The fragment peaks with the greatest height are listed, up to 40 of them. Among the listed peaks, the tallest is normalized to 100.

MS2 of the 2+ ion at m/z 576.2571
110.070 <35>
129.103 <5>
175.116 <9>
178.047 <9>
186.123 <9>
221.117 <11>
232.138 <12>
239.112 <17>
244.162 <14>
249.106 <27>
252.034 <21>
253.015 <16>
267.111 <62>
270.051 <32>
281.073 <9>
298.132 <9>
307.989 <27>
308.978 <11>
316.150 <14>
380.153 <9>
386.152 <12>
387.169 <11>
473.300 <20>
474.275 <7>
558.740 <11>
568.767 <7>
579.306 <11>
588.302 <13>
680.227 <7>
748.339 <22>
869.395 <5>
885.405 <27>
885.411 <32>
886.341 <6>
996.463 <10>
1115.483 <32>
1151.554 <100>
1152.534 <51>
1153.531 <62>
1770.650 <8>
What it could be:
1. HEHC[Carbamidomethyl]DLQGR (0.99)
Mass error: +5.1 ppm
Cleavages seen: 6 of 8
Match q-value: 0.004
Neutral mass: 1150.500 Da
Stretches of unproven order: H1-E2, L6-Q7
Ion assignments: 110.070 [imm H] | 175.116 [y1] | 232.138 [y2] | 239.112 [a2] | 249.106 [b2-H2O] | 267.111 [b2] | 386.152 [b3-H2O] | 473.300 [y4] | 588.302 [y5] | 748.339 [y6] | 885.405 [y7] | 996.463 [y8-H2O]

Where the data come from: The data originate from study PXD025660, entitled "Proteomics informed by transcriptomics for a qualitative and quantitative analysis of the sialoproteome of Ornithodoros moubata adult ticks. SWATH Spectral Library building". Species sampled: Ornithodoros moubata. The study characterises the saliva proteome of adult female and male Ornithodoros moubata soft ticks to find candidate antigens for anti-tick vaccines. Three biological replicate saliva pools per sex were analysed by DDA LC-MS/MS and SWATH-MS, with a pooled sample used to build the SWATH spectral library. This dataset holds the library-building run. Recorded for this sample: material: saliva; time: adult, newly moulted, 4 months old; treatment: pilocarpine-stimulated salivation. Digestion was done with trypsin. Run on TripleTOF 6600.